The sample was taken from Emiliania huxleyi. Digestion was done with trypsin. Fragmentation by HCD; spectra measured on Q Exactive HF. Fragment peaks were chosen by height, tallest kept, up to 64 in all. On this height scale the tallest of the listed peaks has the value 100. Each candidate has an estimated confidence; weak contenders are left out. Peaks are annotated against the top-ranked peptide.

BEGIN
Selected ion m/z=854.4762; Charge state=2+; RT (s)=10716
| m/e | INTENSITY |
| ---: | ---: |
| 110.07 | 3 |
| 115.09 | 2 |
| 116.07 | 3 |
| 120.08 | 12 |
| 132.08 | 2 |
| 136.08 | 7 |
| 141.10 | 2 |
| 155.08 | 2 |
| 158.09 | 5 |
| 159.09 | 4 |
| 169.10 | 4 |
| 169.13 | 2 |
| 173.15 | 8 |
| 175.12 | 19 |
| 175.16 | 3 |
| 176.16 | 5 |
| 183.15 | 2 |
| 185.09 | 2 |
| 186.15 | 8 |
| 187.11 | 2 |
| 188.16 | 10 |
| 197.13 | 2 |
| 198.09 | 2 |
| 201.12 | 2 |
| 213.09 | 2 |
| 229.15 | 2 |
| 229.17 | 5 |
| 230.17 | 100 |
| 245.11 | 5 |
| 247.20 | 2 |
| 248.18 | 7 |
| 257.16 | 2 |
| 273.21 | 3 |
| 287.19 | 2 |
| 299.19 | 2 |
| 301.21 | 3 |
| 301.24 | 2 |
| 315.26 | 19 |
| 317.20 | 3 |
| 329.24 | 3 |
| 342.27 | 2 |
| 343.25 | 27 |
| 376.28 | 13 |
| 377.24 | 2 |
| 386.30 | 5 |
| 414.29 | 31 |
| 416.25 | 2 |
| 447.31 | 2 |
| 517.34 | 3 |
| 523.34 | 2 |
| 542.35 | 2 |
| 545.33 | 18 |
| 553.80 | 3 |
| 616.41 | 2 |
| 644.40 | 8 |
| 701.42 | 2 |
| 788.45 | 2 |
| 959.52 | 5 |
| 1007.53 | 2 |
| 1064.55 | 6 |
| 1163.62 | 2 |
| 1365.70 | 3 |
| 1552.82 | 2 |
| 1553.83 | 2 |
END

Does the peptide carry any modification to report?
Yes, it is modified: a TMT 6/10/11-plex tag on the N-terminus.

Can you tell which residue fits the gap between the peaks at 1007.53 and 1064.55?
They sit 57.02 apart, and that matches glycine (G) (residue mass 57.02).

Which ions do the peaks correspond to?
120.08 Imm-F; 158.09 y1-NH3; 175.12 y1; 230.17 whole tag; 257.16 y2-NH3; 315.26 a1; 343.25 b1; 386.30 a2; 414.29 b2; 517.34 a3; 545.33 b3; 616.41 a4; 644.40 b4; 701.42 b5; 788.45 b6; 959.52 b8; 1007.53 y10; 1064.55 y11; 1163.62 b10; 1365.70 y14

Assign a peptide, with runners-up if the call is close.
[TMT6plex]-LAMVGSGNFGSALVR
Certainty: confident, 99%
Next best: none in contention

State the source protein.
Glycerol-3-phosphate dehydrogenase NAD-dependent N-terminal domain-containing protein (EMIHUDRAFT_458800, R1EE38), residues 26 to 40 (shared; other genes: 3).